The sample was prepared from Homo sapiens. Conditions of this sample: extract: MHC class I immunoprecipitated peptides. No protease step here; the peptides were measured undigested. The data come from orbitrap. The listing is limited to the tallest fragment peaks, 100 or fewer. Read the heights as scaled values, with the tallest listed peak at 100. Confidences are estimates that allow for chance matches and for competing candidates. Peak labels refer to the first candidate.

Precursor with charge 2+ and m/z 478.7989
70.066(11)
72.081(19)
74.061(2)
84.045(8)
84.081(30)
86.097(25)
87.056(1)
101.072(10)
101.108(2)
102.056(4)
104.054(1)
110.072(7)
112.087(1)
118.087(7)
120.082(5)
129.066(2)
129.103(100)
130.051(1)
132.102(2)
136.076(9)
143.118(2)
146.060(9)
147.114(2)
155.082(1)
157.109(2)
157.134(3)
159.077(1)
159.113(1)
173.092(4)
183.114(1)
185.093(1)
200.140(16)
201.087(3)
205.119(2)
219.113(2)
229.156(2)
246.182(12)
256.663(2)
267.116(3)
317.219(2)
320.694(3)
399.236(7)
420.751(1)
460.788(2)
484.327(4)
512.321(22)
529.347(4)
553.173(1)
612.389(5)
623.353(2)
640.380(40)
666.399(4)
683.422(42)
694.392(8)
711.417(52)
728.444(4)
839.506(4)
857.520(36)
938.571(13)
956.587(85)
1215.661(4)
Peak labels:
mz,ion
118.087,y1
246.182,y2
317.219,y3
399.236,b3
512.321,b4
256.663,b4²⁺
640.380,b5
320.694,b5²⁺
711.417,b6
839.506,b7
229.156,y2-NH3
623.353,b5-NH3
694.392,b6-NH3
484.327,a4
612.389,a5
683.422,a6
956.587,precursor
72.081,imm. V
84.045,imm. E-H2O
84.081,imm. K-NH3
86.097,imm. L/I
101.072,imm. Q
101.108,imm. K
102.056,imm. E
112.087,imm. R-NH3
Rank 1: RELIQAKV
Posterior probability: 0.99
PTMs: none
Calculated mass: 955.5815 Da
Matched intensity: 60%
Taxon: Homo sapiens
Precursor neutral mass: 955.583 Da
Stretches of unproven order: R1-L3